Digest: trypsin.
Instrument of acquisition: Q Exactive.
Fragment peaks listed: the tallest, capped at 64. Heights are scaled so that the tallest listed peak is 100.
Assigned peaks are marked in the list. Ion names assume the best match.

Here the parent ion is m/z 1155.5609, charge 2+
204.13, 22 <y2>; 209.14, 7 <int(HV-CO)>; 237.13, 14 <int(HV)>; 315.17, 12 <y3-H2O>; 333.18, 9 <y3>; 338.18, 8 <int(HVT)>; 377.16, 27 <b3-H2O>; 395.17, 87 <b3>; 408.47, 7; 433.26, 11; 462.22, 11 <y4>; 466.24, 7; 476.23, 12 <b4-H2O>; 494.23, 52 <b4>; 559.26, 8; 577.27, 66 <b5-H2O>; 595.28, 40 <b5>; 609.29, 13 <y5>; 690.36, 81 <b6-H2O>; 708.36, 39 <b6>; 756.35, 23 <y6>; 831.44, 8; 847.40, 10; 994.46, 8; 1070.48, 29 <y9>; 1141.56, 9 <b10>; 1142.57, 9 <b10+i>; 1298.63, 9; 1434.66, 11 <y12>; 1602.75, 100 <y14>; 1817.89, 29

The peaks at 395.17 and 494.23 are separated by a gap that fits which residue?
The separation is 99.06, consistent with valine (V) at residue mass 99.07.

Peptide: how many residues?
The peptide is 20 residues long.

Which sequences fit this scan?
- EQHVTIPAHQVNAEFFEEGK - 0.99

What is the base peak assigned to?
m/z 1602.75: y14, the last 14 residues (PAHQVNAEFFEEGK), charge 1+.

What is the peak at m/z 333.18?
Ion y3 is the peak at m/z 333.18: the last 3 residues (EGK), charge 1+.